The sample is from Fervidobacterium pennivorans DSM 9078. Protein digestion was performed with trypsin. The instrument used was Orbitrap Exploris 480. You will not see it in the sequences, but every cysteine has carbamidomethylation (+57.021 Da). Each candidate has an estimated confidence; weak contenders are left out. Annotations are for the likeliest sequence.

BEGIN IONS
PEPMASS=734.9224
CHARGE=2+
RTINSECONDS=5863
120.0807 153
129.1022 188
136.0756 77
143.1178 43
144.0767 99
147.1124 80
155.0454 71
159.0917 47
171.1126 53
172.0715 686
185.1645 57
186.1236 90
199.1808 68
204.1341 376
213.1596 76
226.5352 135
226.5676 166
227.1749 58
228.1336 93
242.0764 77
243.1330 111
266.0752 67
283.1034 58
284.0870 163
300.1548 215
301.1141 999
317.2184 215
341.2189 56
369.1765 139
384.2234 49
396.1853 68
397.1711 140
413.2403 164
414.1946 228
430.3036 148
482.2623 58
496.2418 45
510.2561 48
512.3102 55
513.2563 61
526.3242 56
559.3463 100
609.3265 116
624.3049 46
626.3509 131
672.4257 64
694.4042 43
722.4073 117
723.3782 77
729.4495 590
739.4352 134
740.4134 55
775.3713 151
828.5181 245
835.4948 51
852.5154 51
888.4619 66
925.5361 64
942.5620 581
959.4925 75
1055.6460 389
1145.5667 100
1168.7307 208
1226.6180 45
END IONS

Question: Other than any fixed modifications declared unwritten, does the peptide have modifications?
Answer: No, none.

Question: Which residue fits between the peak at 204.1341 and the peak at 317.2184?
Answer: It works out to 113.0843, which fits leucine or isoleucine (L/I) (residue mass 113.0841).

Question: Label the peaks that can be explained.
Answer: y1 +K 147.1124, y2 +G 204.1341, y3 +I 317.2184, y4 +L 430.3036, y5 +E 559.3463, y6 +L 672.4257, y7 +G 729.4495, y8 +V 828.5181, y9 +N 942.5620, y10 +L 1055.6460, y11 +L 1168.7307, b2 +NG 172.0715, b3 +E 301.1141, b4 +L 414.1946, y1-H2O 129.1022, y2-H2O 186.1236, y9-NH3 925.5361, b2-NH3 155.0454, b3-H2O 283.1034, b3-NH3 284.0870, b4-H2O 396.1853, b4-NH3 397.1711, b5-NH3 510.2561, b6-NH3 624.3049, a2 144.0767, int. GL-CO 143.1178, int. GL 171.1126, int. LL-CO 199.1808, int. LL 227.1749, int. LN 228.1336, int. EL 243.1330, int. GEL 300.1548, int. LLN 341.2189, int. LNVG 384.2234, int. GELL 413.2403

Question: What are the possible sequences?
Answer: NGELLNVGLELIGK
Est. probability: 99%
Alternatives: none in contention
Probable second peptide in the scan: VIIWAIPEWSTR, 2+, precursor 735.91. Ions: b2 213.1596, y6 775.3713, y7 888.4619, y8 959.4925, y9 1145.5667